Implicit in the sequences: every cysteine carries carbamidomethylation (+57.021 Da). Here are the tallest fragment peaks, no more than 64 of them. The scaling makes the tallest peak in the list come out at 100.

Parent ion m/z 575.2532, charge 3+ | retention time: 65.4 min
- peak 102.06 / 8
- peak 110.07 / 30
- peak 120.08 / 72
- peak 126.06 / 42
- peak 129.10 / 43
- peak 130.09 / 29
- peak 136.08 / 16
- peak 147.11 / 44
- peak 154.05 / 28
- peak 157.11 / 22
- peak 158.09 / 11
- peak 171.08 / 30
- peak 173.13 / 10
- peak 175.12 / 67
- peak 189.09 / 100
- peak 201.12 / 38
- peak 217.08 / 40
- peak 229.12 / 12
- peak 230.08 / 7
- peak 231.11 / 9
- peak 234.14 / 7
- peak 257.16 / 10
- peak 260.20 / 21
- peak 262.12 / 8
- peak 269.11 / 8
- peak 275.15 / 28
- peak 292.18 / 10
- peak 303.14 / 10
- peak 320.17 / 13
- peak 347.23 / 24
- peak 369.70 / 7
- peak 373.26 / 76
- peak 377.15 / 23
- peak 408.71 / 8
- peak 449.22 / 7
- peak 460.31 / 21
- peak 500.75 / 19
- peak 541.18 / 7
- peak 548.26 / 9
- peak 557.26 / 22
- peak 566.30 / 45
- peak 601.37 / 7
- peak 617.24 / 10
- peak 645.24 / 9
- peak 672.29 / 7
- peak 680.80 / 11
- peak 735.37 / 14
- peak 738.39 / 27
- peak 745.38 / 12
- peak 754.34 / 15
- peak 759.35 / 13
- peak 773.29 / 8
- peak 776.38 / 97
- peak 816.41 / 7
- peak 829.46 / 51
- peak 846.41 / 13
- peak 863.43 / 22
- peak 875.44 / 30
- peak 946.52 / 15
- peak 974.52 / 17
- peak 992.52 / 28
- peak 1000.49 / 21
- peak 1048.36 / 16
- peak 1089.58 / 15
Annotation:
y1: 147.11
y2: 260.20
y3: 347.23
y4: 460.31
y6: 735.37
y7: 863.43
y8: 1000.49
y8^2: 500.75
y11^2: 680.80
y12^2: 754.34
b2: 217.08
y1-H2O: 129.10
y1-NH3: 130.09
y7-NH3: 846.41
y9-H2O^2: 557.26
y11-NH3^2: 672.29
a2: 189.09
int FND: 377.15
int HQCD: 541.18
imm E: 102.06
imm H: 110.07
imm F: 120.08
Best match: SEFNDMHQCDISLK
Reliability: 0.99
PTMs: only the fixed ones | Formula: C71H110N20O26S2 | Theoretical neutral mass: 1722.7342 Da | Precursor error: +2.1 ppm | Intensity explained: 40% | Backbone bonds with an ion: 9 of 13 | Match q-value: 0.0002

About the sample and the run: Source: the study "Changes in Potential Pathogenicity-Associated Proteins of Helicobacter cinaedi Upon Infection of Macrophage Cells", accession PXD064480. Derived from Helicobacter cinaedi CCUG 18818 = ATCC BAA-847. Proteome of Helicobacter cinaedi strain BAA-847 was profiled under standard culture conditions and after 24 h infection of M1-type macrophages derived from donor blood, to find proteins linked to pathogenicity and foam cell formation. Proteins were proteolysed with trypsin. The spectra were recorded on Q Exactive HF.